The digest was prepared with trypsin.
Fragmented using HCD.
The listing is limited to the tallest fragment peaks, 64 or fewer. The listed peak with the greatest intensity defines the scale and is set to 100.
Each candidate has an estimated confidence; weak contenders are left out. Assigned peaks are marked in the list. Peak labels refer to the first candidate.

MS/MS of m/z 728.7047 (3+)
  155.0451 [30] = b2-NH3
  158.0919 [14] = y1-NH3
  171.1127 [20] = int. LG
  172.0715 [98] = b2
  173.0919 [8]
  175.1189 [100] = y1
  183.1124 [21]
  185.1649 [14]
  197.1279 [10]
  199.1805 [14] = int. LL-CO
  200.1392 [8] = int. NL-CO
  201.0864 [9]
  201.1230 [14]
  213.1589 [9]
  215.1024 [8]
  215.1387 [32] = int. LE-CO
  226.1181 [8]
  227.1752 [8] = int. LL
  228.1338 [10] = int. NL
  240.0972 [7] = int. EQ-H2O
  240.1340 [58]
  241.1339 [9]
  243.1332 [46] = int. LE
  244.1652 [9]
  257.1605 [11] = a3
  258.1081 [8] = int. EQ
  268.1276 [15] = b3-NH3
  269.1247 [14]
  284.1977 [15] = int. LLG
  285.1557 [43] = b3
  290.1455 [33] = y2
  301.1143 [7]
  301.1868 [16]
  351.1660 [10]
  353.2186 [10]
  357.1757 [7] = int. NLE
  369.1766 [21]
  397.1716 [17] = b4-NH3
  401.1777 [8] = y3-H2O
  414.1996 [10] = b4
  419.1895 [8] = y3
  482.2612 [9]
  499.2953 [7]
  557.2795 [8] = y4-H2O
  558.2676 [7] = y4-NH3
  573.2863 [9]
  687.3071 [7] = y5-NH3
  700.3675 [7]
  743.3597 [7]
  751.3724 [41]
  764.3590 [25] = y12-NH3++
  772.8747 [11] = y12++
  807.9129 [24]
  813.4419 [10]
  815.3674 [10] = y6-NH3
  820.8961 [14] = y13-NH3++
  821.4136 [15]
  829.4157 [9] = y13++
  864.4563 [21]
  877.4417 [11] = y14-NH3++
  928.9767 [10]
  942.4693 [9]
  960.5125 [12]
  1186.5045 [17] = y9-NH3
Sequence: GNLELLGLK[Carbamyl]NEQQEREDR, probability 35%
Precursor neutral mass: 2183.092 Da